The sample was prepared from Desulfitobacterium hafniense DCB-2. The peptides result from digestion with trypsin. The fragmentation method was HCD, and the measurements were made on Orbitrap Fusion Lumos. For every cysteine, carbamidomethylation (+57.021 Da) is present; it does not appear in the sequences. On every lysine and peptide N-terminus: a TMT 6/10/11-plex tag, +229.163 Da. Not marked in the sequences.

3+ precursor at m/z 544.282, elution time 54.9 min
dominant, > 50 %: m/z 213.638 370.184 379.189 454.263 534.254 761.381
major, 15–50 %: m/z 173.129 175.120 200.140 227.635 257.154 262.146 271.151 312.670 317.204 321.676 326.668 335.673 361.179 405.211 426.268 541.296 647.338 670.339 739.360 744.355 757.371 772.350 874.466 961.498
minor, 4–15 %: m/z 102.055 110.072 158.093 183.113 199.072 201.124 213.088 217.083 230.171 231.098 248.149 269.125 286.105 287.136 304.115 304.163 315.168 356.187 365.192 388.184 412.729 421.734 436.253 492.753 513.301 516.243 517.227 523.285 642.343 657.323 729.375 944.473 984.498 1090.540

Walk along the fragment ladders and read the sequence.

The neutral mass of the precursor (m/z 544.282, 3+) is 1629.824 Da.

y ladder, read from the C-terminal end, beginning with water plus a proton (19.018):
y1 175.120: +156.102 = R
y2 304.163: +129.043 = E
y3 405.211: +101.048 = T
y4 534.254: +129.043 = E
y5 647.338: +113.084 = L/I
y6 761.381: +114.043 = N
y7 874.466: +113.085 = L/I
y8 961.498: +87.032 = S
y9 1090.540: +129.042 = E
Subtract the last y ion from the whole peptide (MH+): 540.29 = unidentified residues

b series, N-terminal residue first, counted from a proton (1.007):
b1 317.204: +316.197 = S with the terminal +229.16
b2 454.263: +137.059 = H
b3 541.296: +87.033 = S
b4 670.339: +129.043 = E
b5 757.371: +87.032 = S
b7 984.498: +227.127 = tentatively A + R, or L/I + N, or Q + V, order unknown

The matched sequence, SHSESINIETER, has a theoretical mass of 1629.816 Da. Caveat: nothing in these steps tells L from I.

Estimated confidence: 0.99
Peak identities:
761.381 y6
370.184 b5-H2O(2+)
454.263 b2
379.189 b5(2+)
534.254 y4
175.120 y1
647.338 y5
271.151 b3(2+)
335.673 b4(2+)
227.635 b2(2+)
757.371 b5
405.211 y3
326.668 b4-H2O(2+)
262.146 b3-H2O(2+)
739.360 b5-H2O
670.339 b4
961.498 y8
317.204 b1
744.355 y6-NH3
541.296 b3
426.268 a2
874.466 y7
173.129 int SI-CO
230.171 whole tag
729.375 a5
286.105 int SES-H2O
110.072 imm(H)
217.083 int SE
516.243 y4-H2O
304.115 int SES
984.498 b7
388.184 y3-NH3
492.753 b7(2+)
199.072 int SE-H2O
436.253 b2-H2O
158.093 y1-NH3
287.136 y2-NH3
102.055 imm(E)
642.343 a4
231.098 int ET
523.285 b3-H2O
1090.540 y9
944.473 y8-NH3
304.163 y2
201.124 int SI
315.168 y5-H2O(2+)
513.301 a3
213.088 int ET-H2O
517.227 y4-NH3
183.113 int SI-H2O